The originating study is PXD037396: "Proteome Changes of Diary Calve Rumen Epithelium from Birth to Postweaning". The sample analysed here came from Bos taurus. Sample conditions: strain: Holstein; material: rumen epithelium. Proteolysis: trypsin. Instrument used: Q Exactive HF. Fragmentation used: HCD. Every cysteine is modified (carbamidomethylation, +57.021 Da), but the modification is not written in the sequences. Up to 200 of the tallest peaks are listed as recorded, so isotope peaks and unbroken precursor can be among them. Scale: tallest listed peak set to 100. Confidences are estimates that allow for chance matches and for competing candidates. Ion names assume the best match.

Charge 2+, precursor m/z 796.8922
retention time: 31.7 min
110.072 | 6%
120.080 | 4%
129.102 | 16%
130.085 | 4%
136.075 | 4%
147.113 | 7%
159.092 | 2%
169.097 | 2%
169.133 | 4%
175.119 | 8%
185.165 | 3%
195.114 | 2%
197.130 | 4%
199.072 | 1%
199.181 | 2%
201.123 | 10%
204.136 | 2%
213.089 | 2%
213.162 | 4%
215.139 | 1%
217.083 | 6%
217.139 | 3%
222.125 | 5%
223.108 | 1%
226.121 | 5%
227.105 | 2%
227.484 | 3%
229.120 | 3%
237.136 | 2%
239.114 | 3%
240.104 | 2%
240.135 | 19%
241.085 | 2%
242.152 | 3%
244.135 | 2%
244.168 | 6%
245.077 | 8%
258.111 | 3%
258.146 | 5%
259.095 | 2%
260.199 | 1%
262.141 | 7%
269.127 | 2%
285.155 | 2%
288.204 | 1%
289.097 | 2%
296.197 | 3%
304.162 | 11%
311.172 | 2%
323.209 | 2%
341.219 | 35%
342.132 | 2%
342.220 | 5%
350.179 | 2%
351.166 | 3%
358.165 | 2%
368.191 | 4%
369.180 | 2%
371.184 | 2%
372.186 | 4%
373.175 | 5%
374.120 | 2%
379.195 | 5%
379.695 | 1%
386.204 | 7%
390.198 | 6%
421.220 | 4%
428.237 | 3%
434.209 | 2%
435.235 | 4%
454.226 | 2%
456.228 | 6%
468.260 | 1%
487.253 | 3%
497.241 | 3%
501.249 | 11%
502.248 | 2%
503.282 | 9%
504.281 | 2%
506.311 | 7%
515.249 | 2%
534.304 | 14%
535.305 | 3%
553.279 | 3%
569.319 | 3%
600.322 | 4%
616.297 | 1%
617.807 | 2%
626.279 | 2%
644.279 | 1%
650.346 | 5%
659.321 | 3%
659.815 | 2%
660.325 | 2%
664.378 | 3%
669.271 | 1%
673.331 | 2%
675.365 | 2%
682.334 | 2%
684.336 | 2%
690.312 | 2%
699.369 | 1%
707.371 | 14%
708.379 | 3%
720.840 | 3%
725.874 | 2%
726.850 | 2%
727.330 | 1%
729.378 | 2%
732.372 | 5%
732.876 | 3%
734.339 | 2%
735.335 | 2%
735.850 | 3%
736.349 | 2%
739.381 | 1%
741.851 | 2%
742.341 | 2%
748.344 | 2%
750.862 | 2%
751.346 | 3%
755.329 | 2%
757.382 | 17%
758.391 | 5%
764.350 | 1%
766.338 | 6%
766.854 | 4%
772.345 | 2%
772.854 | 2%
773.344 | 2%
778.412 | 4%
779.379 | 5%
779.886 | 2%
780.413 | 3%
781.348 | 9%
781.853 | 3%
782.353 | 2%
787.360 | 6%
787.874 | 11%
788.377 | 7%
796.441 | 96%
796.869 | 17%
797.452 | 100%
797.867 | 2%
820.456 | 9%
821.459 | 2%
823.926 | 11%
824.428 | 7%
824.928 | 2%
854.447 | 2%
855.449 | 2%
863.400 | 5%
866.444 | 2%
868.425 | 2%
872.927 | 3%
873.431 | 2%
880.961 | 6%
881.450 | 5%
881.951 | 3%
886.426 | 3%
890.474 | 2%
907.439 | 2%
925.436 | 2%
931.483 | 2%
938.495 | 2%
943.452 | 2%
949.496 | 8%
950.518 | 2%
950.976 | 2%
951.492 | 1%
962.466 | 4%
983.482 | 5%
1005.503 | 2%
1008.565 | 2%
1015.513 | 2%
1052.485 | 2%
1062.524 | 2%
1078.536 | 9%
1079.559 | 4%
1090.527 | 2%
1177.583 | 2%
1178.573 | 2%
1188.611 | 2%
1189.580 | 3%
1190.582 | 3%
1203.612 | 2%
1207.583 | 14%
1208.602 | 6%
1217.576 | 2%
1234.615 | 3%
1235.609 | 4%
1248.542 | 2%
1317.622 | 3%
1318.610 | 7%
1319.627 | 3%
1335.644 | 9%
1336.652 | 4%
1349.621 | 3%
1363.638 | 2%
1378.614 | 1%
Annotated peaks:
- 147.113: y1
- 262.141: y2
- 390.198: y3
- 503.282: y4
- 650.346: y5
- 707.371: y6
- 820.456: y7
- 949.496: y8
- 1078.536: y9
- 1207.583: y10
- 1335.644: y11
- 732.372: y12++
- 258.146: b2
- 386.204: b3
- 515.249: b4
- 129.102: y1-H2O
- 130.085: y1-NH3
- 372.186: y3-H2O
- 373.175: y3-NH3
- 931.483: y8-H2O
- 1189.580: y10-H2O
- 1317.622: y11-H2O
- 1318.610: y11-NH3
- 659.321: y11-H2O++
- 240.135: b2-H2O
- 368.191: b3-H2O
- 369.180: b3-NH3
- 497.241: b4-H2O
- 626.279: b5-H2O
- 755.329: b6-H2O
- 925.436: b8-H2O
- 487.253: a4
- 120.080: imm(F)
- 504.281: y4 isotope
- 708.379: y6 isotope
- 732.876: y12++ isotope
- 821.459: y7 isotope
- 1190.582: y10-H2O isotope
- 1336.652: y11 isotope
Top candidate: EKQEEELGFLQDK, near certain
Precursor error: -2.0 ppm
Matched intensity: 22%
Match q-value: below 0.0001
Protein: Periplakin (PPL, F1N2K8)
Residues: 1197-1209
Taxon: Bos taurus
Residues whose order the peaks leave open: none